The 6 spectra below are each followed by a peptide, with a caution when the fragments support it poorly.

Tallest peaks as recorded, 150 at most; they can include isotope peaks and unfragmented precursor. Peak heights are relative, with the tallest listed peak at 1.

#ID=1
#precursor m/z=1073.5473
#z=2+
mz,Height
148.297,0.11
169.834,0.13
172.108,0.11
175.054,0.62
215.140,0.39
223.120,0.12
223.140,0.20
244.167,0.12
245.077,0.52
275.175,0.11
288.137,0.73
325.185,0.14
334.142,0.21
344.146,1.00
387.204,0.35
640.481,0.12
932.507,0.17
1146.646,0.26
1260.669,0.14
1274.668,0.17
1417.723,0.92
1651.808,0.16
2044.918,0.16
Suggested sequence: DEVILSAYETLINNYYPK as its M+1 isotope (possible, 50%)
Observed mass: 2145.080 Da (M+1 peak)
Peak identities: 244.167 = y2 | 245.077 = b2 | 344.146 = b3 | 1417.723 = y11

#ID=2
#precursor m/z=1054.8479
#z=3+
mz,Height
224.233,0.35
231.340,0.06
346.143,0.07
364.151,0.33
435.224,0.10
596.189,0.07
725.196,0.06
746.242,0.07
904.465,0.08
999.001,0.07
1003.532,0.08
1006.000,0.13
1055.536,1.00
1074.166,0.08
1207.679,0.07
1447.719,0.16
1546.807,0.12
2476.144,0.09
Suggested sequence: FTDVSVAGTTTFDC(cam)LVDESLVETEELKR as its M+1 isotope (possible, 60%)
Observed mass: 3161.522 Da (M+1 peak)
Peak identities: 346.143 = b3-H2O | 364.151 = b3 | 904.465 = y7 | 1003.532 = y8 | 1447.719 = y12 | 1546.807 = y13

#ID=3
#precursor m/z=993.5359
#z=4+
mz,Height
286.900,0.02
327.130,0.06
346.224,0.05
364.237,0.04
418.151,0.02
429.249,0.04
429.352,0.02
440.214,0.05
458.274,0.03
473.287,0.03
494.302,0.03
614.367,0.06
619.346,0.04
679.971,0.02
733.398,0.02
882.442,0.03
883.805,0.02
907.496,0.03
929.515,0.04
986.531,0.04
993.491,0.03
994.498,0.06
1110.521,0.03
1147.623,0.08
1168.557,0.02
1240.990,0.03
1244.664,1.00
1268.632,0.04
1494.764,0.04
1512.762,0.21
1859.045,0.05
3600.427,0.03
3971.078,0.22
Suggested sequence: HLLVSDEITC(cam)VQVKDYVIPFLAGKPETLAQFPSVR as its M+1 isotope (probable, 90%)
Elemental formula: C182H289N45O52S
Backbone bonds with an ion: 9 of 34
Observed mass: 3970.114 Da (M+1 peak)
Peak identities: 346.224 = b3-H2O | 364.237 = b3 | 429.249 = internal PFLA | 458.274 = y4 | 614.367 = internal PFLAGK | 733.398 = y6 | 907.496 = b8 | 929.515 = y17^2 | 1147.623 = y10 | 1168.557 = b10 | 1244.664 = y11 | 1494.764 = b13

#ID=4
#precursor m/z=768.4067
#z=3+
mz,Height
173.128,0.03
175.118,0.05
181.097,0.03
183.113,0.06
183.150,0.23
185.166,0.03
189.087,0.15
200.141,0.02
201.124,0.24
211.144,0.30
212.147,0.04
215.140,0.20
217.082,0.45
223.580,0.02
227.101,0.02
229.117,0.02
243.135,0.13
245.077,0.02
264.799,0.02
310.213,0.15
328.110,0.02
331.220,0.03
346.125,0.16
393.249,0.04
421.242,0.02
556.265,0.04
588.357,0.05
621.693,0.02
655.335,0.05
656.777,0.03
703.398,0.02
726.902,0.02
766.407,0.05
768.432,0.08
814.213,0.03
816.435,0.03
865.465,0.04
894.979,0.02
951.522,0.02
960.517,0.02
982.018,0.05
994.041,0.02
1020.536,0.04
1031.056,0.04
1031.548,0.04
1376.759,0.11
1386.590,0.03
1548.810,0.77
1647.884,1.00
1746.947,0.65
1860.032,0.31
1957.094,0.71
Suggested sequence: TDEPLVVGDSIVVFGADKERR as its M+1 isotope (confident, 99%)
Elemental formula: C100H164N28O34
Backbone bonds with an ion: 10 of 20
Observed mass: 2302.198 Da (M+1 peak)
Peak identities: 173.128 = internal SI-CO | 175.118 = y1 | 183.113 = internal SI-H2O | 183.150 = internal PL-CO | 189.087 = a2 | 201.124 = internal SI | 211.144 = internal PL | 212.147 = internal PL isotope | 217.082 = b2 | 227.101 = internal EP | 245.077 = internal DE | 310.213 = internal PLV | 328.110 = b3-H2O | 331.220 = y2 | 346.125 = b3 | 556.265 = b5 | 588.357 = y4 | 655.335 = b6 | 766.407 = y14-NH3^2 | 865.465 = y16-NH3^2 | 1376.759 = y12 | 1548.810 = y14 | 1647.884 = y15 | 1746.947 = y16 | 1860.032 = y17 | 1957.094 = y18

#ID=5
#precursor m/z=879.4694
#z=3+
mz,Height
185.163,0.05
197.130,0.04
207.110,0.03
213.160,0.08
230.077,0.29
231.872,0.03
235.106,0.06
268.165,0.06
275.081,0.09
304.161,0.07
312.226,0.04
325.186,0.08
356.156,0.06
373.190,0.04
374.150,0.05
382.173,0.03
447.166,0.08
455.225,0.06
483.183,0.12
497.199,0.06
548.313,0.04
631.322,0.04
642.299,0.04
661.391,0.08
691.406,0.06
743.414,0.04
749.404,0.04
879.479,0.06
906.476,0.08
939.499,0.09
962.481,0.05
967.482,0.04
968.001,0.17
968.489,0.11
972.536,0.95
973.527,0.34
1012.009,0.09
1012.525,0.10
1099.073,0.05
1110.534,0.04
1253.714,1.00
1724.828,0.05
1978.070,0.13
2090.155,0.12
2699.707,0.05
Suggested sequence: TANC(cam)VLVYAFDKPAIPVDIHVHR as its M+1 isotope (probable, 90%)
Elemental formula: C120H187N33O32S
Backbone bonds with an ion: 7 of 22
Observed mass: 2635.386 Da (M+1 peak)
Peak identities: 185.163 = internal VL-CO | 197.130 = internal PV | 213.160 = internal VL | 235.106 = internal YA | 275.081 = internal NC(cam) | 312.226 = internal VLV | 373.190 = internal C(cam)VL | 374.150 = internal NC(cam)V | 382.173 = internal YAF | 447.166 = b4 | 497.199 = internal YAFD | 661.391 = y5 | 691.406 = y12^2 | 939.499 = y16^2 | 972.536 = y8 | 1253.714 = y11 | 2090.155 = y18

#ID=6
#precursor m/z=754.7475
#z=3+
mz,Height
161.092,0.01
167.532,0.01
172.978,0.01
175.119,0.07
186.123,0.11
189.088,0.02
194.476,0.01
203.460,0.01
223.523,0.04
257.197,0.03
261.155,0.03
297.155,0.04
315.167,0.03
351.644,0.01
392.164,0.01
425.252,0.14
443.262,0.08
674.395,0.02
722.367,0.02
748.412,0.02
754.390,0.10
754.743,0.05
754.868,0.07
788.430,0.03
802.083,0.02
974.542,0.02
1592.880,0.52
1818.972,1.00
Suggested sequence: EGKKPEPPTVAPEIAGELSRR as its M+1 isotope (probable, 90%)
Elemental formula: C98H165N29O32
Backbone bonds with an ion: 5 of 20
Observed mass: 2261.221 Da (M+1 peak)
Peak identities: 175.119 = y1 | 186.123 = internal GK | 257.197 = internal KK | 297.155 = b3-H2O | 315.167 = b3 | 425.252 = b4-H2O | 443.262 = b4 | 748.412 = y14^2 | 1592.880 = y15 | 1818.972 = y17

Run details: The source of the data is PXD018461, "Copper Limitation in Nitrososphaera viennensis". Sampled organism(s): Nitrososphaera viennensis EN76. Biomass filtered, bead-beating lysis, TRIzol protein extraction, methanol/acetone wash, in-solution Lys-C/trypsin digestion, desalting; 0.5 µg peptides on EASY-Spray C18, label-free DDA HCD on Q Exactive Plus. The digestion used trypsin. Recorded on Q Exactive Plus. Fragment peaks have been charge-reduced to 1+ wherever their charge could be determined.